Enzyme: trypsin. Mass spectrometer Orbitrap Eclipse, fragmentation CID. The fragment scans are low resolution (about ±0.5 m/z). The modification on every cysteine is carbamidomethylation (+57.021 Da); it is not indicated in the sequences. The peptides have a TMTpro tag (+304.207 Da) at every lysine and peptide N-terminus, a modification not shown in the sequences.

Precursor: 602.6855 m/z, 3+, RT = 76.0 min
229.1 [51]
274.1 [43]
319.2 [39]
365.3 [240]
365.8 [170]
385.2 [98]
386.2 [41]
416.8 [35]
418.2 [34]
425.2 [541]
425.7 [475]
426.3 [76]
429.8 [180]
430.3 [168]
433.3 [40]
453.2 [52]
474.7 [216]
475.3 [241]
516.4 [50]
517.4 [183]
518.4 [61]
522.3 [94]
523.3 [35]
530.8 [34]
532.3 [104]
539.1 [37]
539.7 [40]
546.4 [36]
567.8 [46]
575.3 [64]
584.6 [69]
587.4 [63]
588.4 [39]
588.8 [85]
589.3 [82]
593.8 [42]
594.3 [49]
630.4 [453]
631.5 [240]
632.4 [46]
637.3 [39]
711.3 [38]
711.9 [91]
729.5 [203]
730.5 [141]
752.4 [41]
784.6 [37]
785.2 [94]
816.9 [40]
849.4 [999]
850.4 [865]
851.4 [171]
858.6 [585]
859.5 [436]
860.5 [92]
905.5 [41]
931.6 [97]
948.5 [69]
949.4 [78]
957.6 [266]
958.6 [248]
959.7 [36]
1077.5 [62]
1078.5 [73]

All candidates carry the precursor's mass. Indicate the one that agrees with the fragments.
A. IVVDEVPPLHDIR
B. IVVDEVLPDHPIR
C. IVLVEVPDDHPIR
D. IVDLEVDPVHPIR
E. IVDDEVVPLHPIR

C, which is IVLVEVPDDHPIR. Matching b and y ions: 5 for A, 10 for B, 20 for C, 9 for D and 9 for E.

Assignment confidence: 99%
Peak assignments: 319.2 is y5^2, 365.3 is b4^2, 385.2 is y3, 418.2 is b1, 425.2 is y7^2, 429.8 is b5^2, 474.7 is y8^2, 517.4 is b2, 518.4 is b2 isotope, 522.3 is y4, 523.3 is y4 isotope, 588.8 is y10^2, 630.4 is b3, 631.5 is b3 isotope, 637.3 is y5, 711.9 is b10^2, 729.5 is b4, 752.4 is y6, 849.4 is y7, 858.6 is b5, 948.5 is y8, 957.6 is b6, 1077.5 is y9